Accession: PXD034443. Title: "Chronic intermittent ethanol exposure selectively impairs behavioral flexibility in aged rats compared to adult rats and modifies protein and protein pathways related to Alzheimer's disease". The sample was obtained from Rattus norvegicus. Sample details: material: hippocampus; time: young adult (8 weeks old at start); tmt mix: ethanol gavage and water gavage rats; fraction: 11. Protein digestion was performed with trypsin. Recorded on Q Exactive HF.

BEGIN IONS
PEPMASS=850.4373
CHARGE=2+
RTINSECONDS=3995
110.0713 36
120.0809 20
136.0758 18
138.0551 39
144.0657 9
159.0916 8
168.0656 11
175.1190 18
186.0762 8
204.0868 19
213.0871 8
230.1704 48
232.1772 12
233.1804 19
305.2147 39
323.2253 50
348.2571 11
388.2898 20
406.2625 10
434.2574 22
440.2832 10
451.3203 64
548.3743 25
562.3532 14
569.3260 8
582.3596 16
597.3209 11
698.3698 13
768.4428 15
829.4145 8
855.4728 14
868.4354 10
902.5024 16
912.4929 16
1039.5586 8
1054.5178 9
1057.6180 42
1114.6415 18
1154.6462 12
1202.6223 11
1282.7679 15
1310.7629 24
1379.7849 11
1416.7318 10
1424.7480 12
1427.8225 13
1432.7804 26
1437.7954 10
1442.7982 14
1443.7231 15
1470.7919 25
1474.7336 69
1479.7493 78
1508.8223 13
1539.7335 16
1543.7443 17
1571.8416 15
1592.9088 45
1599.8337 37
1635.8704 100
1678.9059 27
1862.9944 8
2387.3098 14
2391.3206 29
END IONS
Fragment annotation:
| m/z | ion |
|---|---|
| 451.32 | y1 |
| 582.36 | y2 |
| 768.44 | y3 |
| 855.47 | y4 |
| 434.26 | b1 |
| 597.32 | b2 |
| 698.37 | b3 |
| 1039.56 | y6-CH4SO |
| 1202.62 | y7-CH4SO |
| 868.44 | b5-CH4SO |
| 1054.52 | b6-CH4SO |
| 406.26 | a1 |
| 569.33 | a2 |
| 136.08 | immonium Y |
| 159.09 | immonium W |
| 305.21 | cleaved tag |
Candidate: [+304.2071]-EYTM[+15.9949]SWMK[+304.2071]
Certainty: very likely, 90%
Formula: C64[13C]14H120N12[15N]4O21S2
Share of listed intensity explained: 20%
Bonds covered: 7 of 7
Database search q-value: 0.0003
From protein: NAD-dependent protein deacetylase sirtuin-2 (Sirt2, Q5RJQ4)
Position in protein: 166-173
Species: Rattus norvegicus
Observed mass: 1698.860 Da
Order taken from the database: none